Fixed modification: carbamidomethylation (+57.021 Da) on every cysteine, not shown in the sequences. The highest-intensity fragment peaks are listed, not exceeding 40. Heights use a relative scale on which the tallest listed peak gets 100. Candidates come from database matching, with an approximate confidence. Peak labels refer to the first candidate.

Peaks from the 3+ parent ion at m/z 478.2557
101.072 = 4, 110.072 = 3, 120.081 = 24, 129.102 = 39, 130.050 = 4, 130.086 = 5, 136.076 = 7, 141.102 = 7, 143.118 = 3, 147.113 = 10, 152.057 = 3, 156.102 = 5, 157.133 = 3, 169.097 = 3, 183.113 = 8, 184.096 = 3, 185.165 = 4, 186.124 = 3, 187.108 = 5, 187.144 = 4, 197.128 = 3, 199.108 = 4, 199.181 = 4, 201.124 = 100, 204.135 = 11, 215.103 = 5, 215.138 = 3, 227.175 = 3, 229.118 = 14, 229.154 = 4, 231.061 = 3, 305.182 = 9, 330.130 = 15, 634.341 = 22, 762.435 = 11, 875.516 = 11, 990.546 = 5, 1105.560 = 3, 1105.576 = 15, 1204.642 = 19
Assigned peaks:
y1: 147.113
y2: 204.135
y3: 305.182
y6: 634.341
y7: 762.435
y8: 875.516
y9: 990.546
y10: 1105.576
y11: 1204.642
b2: 229.118
y1-H2O: 129.102
y1-NH3: 130.086
y2-H2O: 186.124
y2-NH3: 187.108
a2: 201.124
internal LT-CO: 187.144
internal LT-H2O: 197.128
internal VD: 215.103
internal LT: 215.138
internal DD: 231.061
internal VDD: 330.130
Best candidate: DLVDDLKSELTGK
Match confidence: 0.99
Lower-ranked matches: -
Mass error: -0.3 ppm
Intensity explained: 76%
Cleavages seen: 9 of 12
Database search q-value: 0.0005
Source protein: Annexin A5 (Anxa5, P48036)

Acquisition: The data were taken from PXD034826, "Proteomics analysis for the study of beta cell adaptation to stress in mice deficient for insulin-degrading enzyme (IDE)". Source organism: Mus musculus. Conditions of this sample: strain: NOD; material: pancreatic islets. The peptides result from digestion with trypsin. The instrument was timsTOF. Where isotope peaks gave a fragment's charge, it was converted to its singly charged m/z.